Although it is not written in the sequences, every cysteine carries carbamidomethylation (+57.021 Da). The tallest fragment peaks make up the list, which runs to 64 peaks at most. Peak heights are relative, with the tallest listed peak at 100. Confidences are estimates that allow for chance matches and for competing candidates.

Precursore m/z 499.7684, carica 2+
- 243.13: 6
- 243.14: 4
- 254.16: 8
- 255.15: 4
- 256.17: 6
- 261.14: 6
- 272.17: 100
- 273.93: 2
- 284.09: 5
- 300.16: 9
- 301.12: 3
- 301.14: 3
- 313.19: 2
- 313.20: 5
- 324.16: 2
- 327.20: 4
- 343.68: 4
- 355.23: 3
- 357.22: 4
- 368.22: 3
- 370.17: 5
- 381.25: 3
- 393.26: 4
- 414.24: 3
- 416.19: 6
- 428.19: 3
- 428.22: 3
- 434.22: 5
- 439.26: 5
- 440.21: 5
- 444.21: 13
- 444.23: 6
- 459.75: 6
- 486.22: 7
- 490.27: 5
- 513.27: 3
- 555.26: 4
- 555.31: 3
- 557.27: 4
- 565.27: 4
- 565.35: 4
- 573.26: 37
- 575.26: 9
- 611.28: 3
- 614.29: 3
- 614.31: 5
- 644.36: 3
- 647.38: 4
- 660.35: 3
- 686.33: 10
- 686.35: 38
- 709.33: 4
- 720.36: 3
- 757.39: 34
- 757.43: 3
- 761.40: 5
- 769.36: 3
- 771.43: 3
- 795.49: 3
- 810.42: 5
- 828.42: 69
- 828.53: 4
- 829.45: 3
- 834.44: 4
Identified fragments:
| m/z | ion |
|---|---|
| 272.17 | y2 +PR |
| 444.21 | y4 +GD |
| 573.26 | y5 +E |
| 686.35 | y6 +L |
| 343.68 | y6^2 |
| 757.39 | y7 +A |
| 828.42 | y8 +A |
| 313.19 | b4 |
| 555.31 | b6 +LE |
| 254.16 | y2-H2O |
| 255.15 | y2-NH3 |
| 370.17 | y3-NH3 |
| 555.26 | y5-H2O |
| 810.42 | y8-H2O |
| 256.17 | internal AAL |
| 300.16 | internal LEG |
Best match: AVAALEGDPR 0.99
PTMs: none; Elemental formula: C42H71N13O15; Monoisotopic mass: 997.5193 Da; Mass error: +3.0 ppm; Explained intensity: 63%; Bond coverage: 6 of 9; Protein match: Uncharacterized protein (CCNA_00728, A0A0H3C6F9); Protein positions: 208-217; Order not fixed by the main ion series: A1-V2, G7-D8, P9-R10

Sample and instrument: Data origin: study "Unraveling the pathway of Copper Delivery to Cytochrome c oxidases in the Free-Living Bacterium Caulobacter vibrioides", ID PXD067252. Derived from Caulobacter vibrioides NA1000. Sample conditions: strain: NA1000; material: whole cells. Enzyme: trypsin. Instrument used: timsTOF Pro.